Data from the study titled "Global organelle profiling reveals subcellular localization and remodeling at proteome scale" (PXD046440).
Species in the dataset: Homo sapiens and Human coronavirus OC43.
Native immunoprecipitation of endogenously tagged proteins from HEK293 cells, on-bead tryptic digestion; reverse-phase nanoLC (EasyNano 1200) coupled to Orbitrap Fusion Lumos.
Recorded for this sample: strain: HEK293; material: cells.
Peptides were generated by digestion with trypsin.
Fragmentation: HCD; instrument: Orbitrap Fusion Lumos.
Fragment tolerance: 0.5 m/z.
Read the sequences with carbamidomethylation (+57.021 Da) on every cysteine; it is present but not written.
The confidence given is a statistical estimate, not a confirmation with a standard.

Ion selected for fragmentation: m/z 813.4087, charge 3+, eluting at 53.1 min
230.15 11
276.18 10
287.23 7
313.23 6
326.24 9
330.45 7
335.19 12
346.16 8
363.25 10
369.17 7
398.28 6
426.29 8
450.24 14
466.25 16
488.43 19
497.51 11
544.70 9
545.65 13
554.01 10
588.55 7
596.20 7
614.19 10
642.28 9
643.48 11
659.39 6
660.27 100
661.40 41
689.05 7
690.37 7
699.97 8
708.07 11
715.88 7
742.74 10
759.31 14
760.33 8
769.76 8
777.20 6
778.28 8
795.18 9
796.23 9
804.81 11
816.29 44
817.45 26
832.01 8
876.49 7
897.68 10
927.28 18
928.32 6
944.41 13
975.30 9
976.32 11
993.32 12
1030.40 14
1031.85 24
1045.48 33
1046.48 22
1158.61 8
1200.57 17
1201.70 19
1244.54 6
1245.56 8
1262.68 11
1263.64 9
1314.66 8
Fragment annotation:
* 276.18 = b2
* 335.19 = y3
* 450.24 = y4
* 642.28 = y6-H2O
* 660.27 = y6
* 661.40 = y6 isotope
* 759.31 = y7
* 760.33 = y7 isotope
* 777.20 = b7-H2O
* 778.28 = b7-NH3
* 795.18 = b7
* 816.29 = y8
* 817.45 = y8 isotope
* 944.41 = y9
* 975.30 = b9-H2O
* 976.32 = b9-NH3
* 993.32 = b9
* 1045.48 = y10
* 1046.48 = y10 isotope
* 1158.61 = y11
* 1245.56 = y12
* 1314.66 = y13-H2O
Best candidate: QFSPTM(ox)SPTLSSITQGVPLDTSK
Reliability: 99%
Modifications: oxidation on M6 | Calculated monoisotopic mass: 2437.2047 Da | Explained intensity: 50% | Bonds covered: 12 of 22 | Source protein: CREB-regulated transcription coactivator 2 (CRTC2, Q53ET0) | Position in protein: 454-476 | Species: Homo sapiens